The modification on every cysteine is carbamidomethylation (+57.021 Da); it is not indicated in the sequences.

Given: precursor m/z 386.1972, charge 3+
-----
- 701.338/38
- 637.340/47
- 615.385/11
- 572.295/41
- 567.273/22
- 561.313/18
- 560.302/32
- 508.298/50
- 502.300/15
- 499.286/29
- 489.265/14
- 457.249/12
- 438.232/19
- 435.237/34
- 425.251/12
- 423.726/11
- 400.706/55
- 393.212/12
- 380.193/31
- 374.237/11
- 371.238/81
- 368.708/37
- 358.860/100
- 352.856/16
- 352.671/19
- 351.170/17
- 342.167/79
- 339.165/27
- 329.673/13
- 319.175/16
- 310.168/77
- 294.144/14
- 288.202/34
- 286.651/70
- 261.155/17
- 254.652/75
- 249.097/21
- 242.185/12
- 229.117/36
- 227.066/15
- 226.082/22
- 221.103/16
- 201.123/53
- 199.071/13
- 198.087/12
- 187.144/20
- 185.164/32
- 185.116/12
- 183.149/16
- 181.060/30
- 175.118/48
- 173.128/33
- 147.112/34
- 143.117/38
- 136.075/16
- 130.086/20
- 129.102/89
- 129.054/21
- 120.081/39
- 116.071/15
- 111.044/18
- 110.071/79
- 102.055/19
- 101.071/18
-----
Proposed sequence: QDLVEHM(ox)IR (0.99)
Modifications: oxidation on M7; Error: -0.8 ppm; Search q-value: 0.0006; Species: Dictyostelium discoideum; Measured neutral mass: 1155.570 Da
Matched peaks:
-----
- 701.338/38 (y5)
- 637.340/47 (y5-64)
- 615.385/11 (?)
- 572.295/41 (y4)
- 567.273/22 (b5-18)
- 561.313/18 (?)
- 560.302/32 (?)
- 508.298/50 (y4-64)
- 502.300/15 (?)
- 499.286/29 (?)
- 489.265/14 (?)
- 457.249/12 (y7^2+)
- 438.232/19 (b4-18)
- 435.237/34 (y3)
- 425.251/12 (y7-64^2+)
- 423.726/11 (?)
- 400.706/55 (y6^2+)
- 393.212/12 (?)
- 380.193/31 (parent-18^3+)
- 374.237/11 (?)
- 371.238/81 (y3-64)
- 368.708/37 (y6-64^2+)
- 358.860/100 (?)
- 352.856/16 (?)
- 352.671/19 (b6-18^2+)
- 351.170/17 (y5^2+)
- 342.167/79 (y5-18^2+)
- 339.165/27 (b3-18)
- 329.673/13 (?)
- 319.175/16 (y5-64^2+)
- 310.168/77 (?)
- 294.144/14 (?)
- 288.202/34 (y2)
- 286.651/70 (y4^2+)
- 261.155/17 (?)
- 254.652/75 (y4-64^2+)
- 249.097/21 (?)
- 242.185/12 (?)
- 229.117/36 (?)
- 227.066/15 (b2-17)
- 226.082/22 (b2-18)
- 221.103/16 (?)
- 201.123/53 (?)
- 199.071/13 (?)
- 198.087/12 (?)
- 187.144/20 (?)
- 185.164/32 (?)
- 185.116/12 (?)
- 183.149/16 (?)
- 181.060/30 (?)
- 175.118/48 (y1)
- 173.128/33 (?)
- 147.112/34 (?)
- 143.117/38 (?)
- 136.075/16 (?)
- 130.086/20 (?)
- 129.102/89 (?)
- 129.054/21 (?)
- 120.081/39 (?)
- 116.071/15 (?)
- 111.044/18 (?)
- 110.071/79 (H immonium)
- 102.055/19 (E immonium)
- 101.071/18 (a1)
-----

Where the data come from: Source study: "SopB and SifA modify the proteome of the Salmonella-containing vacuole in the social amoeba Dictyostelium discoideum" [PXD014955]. The study's record names Dictyostelium discoideum and Salmonella enterica subsp. enterica serovar Typhimurium str. 14028S. Sample details: fraction: gel slice 4. Digest: trypsin. The spectra come from Q Exactive, and fragmentation was by HCD.